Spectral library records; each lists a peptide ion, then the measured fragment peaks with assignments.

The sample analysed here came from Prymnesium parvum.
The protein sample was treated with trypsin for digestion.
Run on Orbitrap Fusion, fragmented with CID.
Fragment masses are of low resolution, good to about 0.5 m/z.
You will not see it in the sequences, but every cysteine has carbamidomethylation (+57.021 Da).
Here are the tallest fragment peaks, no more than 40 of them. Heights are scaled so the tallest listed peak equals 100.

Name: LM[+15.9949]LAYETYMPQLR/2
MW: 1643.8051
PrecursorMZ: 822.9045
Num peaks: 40
261.12 8 b2
374.20 6 b3
445.22 6 b4
513.35 100 y4
527.35 5
595.24 12
608.32 9 b5
644.36 36 y5
646.28 4
682.25 4
683.37 7
710.46 4
737.37 8 b6
745.43 7
753.33 4
770.34 5
790.82 6
792.05 4
804.55 4
807.45 16 y6
811.02 4
813.47 10
814.02 19 parent-18^2
838.44 4 b7
892.48 4
893.02 5
908.54 20 y7
936.03 10
983.43 10 b8-18
1001.50 19 b8
1019.53 4 y8-18
1037.46 33 y8
1068.57 4
1114.51 29 b9-18
1132.50 28 b9
1146.69 5
1200.58 21 y9
1271.60 12 y10
1384.68 18 y11
1470.62 4 b12
Confidence: 99%